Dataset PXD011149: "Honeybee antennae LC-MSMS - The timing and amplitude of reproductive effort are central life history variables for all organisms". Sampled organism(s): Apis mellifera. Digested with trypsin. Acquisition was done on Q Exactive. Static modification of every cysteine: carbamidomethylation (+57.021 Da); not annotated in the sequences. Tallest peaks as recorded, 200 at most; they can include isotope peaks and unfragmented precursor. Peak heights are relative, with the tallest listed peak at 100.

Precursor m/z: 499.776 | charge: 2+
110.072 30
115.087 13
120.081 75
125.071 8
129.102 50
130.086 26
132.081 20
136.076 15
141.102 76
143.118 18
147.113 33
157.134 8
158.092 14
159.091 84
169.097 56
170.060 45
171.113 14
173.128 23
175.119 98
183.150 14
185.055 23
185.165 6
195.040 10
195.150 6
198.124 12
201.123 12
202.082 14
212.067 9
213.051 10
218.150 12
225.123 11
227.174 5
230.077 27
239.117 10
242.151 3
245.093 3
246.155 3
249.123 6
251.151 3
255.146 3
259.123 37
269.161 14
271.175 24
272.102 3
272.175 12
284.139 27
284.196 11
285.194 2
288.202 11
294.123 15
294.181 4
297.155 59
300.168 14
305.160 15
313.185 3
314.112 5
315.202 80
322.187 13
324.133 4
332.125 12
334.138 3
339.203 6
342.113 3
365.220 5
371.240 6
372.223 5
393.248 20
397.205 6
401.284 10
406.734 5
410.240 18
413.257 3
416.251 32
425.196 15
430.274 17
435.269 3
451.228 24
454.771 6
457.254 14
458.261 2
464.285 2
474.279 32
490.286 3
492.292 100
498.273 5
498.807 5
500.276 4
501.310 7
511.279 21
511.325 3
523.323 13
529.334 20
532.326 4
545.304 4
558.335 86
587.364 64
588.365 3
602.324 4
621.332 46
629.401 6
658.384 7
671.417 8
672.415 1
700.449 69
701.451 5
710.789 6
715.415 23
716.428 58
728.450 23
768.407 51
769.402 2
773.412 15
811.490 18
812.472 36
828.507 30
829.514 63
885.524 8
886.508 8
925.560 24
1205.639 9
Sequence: WPWITPAK, probability 99%
Mods: none; Protein: Transmembrane protein 268 isoform X1 (412598, A0A7M7GPU8); Species: Apis mellifera; Observed mass: 997.537 Da
Fragment matches:
imm. W 159.091
y3 315.202
y1-18 129.102
y7 812.472
y1 147.113
y4 416.251
b2 284.139
y1-17 130.086
y6 715.415
y5 529.334
y2 218.150
y2-17 201.123
y7^2 406.734
y5-18 511.325
Probably co-isolated: DNFEGLFR [z=2] - y1 175.119, b2 230.077, y2 322.187, y3 435.269, y4 492.292, y5 621.332, y6 768.407